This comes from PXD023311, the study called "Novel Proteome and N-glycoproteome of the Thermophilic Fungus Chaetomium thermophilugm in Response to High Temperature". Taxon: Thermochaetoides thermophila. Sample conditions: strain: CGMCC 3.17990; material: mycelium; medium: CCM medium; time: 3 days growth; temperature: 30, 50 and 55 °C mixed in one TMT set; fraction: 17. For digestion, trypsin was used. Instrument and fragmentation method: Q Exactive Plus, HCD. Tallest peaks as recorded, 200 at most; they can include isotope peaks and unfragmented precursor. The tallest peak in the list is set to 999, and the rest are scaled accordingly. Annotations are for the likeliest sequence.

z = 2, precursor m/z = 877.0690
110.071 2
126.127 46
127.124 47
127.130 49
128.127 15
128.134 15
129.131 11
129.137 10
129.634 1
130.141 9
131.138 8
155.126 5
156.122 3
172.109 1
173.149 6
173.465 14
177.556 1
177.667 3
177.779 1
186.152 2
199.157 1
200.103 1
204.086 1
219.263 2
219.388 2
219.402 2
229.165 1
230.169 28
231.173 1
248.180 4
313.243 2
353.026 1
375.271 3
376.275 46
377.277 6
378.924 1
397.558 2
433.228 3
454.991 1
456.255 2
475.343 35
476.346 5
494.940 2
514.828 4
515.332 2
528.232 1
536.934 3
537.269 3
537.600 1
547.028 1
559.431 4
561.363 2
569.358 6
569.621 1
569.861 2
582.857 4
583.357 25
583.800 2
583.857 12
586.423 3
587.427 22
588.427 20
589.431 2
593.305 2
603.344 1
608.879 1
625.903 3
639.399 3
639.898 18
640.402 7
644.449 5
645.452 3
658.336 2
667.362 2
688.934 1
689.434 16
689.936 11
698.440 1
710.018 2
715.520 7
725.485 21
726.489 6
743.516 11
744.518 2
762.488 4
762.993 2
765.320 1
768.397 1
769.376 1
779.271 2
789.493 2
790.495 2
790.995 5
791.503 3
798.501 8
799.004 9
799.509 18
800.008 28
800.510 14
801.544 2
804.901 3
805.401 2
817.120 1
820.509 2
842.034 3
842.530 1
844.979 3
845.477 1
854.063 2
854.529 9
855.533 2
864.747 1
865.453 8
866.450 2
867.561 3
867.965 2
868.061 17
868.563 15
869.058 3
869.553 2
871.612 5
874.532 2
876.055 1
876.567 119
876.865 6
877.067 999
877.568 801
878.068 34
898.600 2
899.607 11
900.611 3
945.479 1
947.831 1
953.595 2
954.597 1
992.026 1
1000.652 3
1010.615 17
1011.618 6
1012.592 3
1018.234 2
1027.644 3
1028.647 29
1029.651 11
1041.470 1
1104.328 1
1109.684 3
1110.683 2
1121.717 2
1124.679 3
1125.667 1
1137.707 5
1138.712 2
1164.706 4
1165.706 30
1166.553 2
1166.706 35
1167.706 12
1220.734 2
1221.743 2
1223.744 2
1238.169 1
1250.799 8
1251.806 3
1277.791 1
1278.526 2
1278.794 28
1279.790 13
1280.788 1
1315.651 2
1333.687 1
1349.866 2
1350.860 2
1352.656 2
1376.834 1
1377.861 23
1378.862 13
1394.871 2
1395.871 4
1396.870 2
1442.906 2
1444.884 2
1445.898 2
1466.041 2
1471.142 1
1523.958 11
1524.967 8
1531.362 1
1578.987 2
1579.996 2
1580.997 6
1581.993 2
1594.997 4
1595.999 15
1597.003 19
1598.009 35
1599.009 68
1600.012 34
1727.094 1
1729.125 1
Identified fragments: 110.07 is immonium H, 126.13 is reporter, 127.12 is reporter, 127.13 is reporter, 128.13 is reporter, 128.13 is reporter, 129.13 is reporter, 129.14 is reporter, 130.14 is reporter, 131.14 is reporter, 230.17 is intact tag, 231.17 is intact tag isotope, 376.28 is y1, 377.28 is y1 isotope, 475.34 is y2, 476.35 is y2 isotope, 514.83 is b6²⁺, 515.33 is b6²⁺ isotope, 559.43 is a1, 583.36 is b7²⁺, 583.86 is b7²⁺ isotope, 587.43 is b1, 639.90 is b8²⁺, 640.40 is b8²⁺ isotope, 644.45 is b2, 645.45 is b2 isotope, 689.43 is b9²⁺, 689.94 is b9²⁺ isotope, 715.52 is a3, 725.49 is y4, 726.49 is y4 isotope, 743.52 is b3, 744.52 is b3 isotope, 854.53 is y5, 855.53 is y5 isotope, 868.06 is parent-H2O²⁺, 868.56 is parent-H2O²⁺ isotope, 869.06 is parent-H2O²⁺ 2nd isotope, 869.55 is parent-H2O²⁺ 3rd isotope, 871.61 is a5, 877.07 is parent²⁺, 877.57 is parent²⁺ isotope, 878.07 is parent²⁺ 2nd isotope, 899.61 is b5, 900.61 is b5 isotope, 953.60 is y6, 954.60 is y6 isotope, 1000.65 is a6, 1010.62 is y7, 1011.62 is y7 isotope, 1028.65 is b6, 1029.65 is b6 isotope, 1109.68 is y8, 1110.68 is y8 isotope, 1137.71 is a7, 1138.71 is a7 isotope, 1165.71 is b7, 1166.71 is y9, 1167.71 is y9 isotope, 1250.80 is a8, 1251.81 is a8 isotope, 1278.79 is b8, 1279.79 is b8 isotope, 1280.79 is b8 2nd isotope, 1349.87 is a9, 1350.86 is a9 isotope, 1377.86 is b9, 1378.86 is b9 isotope
Matches:
#1 (+229.16)-K(+229.16)GVGVEHIVK(+229.16) | confident
Mods: a TMT 6/10/11-plex tag on the N-terminus, a TMT 6/10/11-plex tag on K1 and a TMT 6/10/11-plex tag on K10; Backbone bonds with an ion: 9 of 9; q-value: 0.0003; Measured neutral mass: 1752.123 Da; Order not shown by the fragments: none